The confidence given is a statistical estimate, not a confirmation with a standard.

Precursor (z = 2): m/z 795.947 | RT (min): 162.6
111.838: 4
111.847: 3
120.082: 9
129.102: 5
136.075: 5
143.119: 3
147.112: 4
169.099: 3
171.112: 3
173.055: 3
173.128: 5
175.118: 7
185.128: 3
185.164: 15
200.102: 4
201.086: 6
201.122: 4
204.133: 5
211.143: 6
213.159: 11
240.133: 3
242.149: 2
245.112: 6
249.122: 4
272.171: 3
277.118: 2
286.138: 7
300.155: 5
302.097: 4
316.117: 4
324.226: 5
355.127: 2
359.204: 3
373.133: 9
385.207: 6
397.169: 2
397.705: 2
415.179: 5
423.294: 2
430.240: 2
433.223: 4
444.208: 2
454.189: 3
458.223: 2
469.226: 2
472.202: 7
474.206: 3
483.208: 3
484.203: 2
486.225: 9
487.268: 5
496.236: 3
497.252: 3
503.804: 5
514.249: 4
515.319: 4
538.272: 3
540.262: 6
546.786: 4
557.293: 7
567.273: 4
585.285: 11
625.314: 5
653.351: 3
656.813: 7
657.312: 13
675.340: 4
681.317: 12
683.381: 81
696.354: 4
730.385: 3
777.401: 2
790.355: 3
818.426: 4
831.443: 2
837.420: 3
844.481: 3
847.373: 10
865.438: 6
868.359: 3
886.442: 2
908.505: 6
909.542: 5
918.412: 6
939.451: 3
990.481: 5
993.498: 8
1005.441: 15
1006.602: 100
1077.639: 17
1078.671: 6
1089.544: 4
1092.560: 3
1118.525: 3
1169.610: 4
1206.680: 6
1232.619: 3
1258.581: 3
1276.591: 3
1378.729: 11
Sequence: VLGDEAPLIPVGASPR [0.99]
Monoisotopic mass: 1589.8777 Da
Explained intensity: 54%
Backbone bonds with an ion: 10 of 15
Specificity: one end was not made by the enzyme
Residues the ladder does not order: V1-L2, G3-D4, P10-G12
Fragment ions: 1006.60 y10 | 683.38 y7 | 1077.64 y11 | 185.16 a2 | 1378.73 y14 | 585.29 b6 | 213.16 b2 | 373.13 internal GDEA | 175.12 y1 | 286.14 internal LGD | 557.29 a6 | 908.51 b9 | 385.21 b4 | 211.14 internal PL | 201.09 internal EA | 1206.68 y12 | 909.54 y9 | 324.23 internal PLI | 503.80 y10^2+ | 415.18 internal LGDE | 302.10 internal GDE | 514.25 b5 | 567.27 b6-H2O | 171.11 internal LG | 173.06 internal GD | 272.17 y2 | 496.24 b5-H2O | 359.20 y3 | 423.29 internal LIPV | 430.24 y4

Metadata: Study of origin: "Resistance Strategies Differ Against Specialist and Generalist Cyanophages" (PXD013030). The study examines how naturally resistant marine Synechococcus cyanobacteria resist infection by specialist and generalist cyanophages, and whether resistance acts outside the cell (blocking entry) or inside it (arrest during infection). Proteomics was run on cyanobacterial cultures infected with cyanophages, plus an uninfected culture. Sample conditions: organism: Synechococcus; treatment: cyanophage infection. enzyme=trypsin. Measured on Q Exactive (HCD).